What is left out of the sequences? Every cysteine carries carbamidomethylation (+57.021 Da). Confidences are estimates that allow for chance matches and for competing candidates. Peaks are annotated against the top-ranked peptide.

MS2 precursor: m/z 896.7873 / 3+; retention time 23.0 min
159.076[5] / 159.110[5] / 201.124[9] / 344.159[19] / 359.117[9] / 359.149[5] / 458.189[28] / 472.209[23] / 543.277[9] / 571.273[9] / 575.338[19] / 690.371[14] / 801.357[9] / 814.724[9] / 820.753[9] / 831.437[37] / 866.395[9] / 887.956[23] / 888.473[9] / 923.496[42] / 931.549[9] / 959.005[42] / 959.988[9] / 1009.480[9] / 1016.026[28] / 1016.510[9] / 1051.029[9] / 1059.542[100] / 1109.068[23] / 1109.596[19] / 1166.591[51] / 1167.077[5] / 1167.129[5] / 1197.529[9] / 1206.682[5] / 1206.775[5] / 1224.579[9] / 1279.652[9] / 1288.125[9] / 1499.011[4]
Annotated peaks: 159.076 int SA | 201.124 a2 | 359.117 int DQD | 458.189 int DQDV | 472.209 b4 | 543.277 a5 | 571.273 b5 | 690.371 y6 | 820.753 y23(3+) | 831.437 y15(2+) | 887.956 y16(2+) | 923.496 y17(2+) | 931.549 y8 | 959.005 y18(2+) | 1009.480 b10-18 | 1016.026 y19(2+) | 1051.029 y20-17(2+) | 1059.542 y20(2+) | 1109.068 y21(2+) | 1166.591 y22(2+) | 1288.125 y24(2+)
Match: IDQDVSNAAINSATNQDKIDLLSSR (confidence 90%)
Molecular formula: C110H186N34O44
Theoretical neutral mass: 2687.3362 Da
Error: +1.4 ppm
Matched intensity: 74%
Cleavages seen: 12 of 24
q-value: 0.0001
Residues whose order the peaks leave open: N11-D17, K18-I19, D20-R25

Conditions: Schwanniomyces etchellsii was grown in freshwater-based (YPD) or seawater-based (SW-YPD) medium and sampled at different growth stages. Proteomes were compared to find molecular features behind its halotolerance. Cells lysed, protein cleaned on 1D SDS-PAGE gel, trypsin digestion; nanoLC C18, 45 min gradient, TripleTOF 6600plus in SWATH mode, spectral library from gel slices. Conditions of this sample: organism: Schwanniomyces etchellsii; strain: CECT 11406; material: yeast cells. The protein sample was treated with trypsin for digestion. Analysis was carried out on TripleTOF 6600+.